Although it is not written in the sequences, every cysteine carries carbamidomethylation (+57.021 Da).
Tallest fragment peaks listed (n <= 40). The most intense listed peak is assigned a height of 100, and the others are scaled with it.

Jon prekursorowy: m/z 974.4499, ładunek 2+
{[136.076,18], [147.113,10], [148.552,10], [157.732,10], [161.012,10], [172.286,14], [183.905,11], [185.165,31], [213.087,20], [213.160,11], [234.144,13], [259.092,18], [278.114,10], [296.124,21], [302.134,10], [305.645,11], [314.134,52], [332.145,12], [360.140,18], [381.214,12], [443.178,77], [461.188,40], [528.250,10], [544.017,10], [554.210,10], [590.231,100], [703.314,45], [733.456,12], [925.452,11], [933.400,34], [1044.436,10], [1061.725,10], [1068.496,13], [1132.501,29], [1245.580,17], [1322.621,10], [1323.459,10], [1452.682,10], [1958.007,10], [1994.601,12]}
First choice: [Acetyl]-STTEEILAQFEEM[Oxidation]FSK (confidence 99%)
Molecular formula: C85H130N18O32S | Share of listed intensity explained: 66% | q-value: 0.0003 | Precursor neutral mass: 1946.885 Da | Residues the ladder does not order: S1-T3, A8-Q9, F10-E12
Peak assignments: 590.231 b5, 443.178 b4-H2O, 314.134 b3-H2O, 703.314 b6, 461.188 b4, 933.400 y7, 1132.501 y9, 213.087 b2-H2O, 259.092 internal EE, 360.140 internal TEE, 1245.580 y10, 234.144 y2, 1068.496 y9-CH4SO, 381.214 y3, 332.145 b3, 528.250 y4, 1044.436 y8-NH3, 147.113 y1

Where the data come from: Protease used: trypsin. Spectra were acquired on Q Exactive.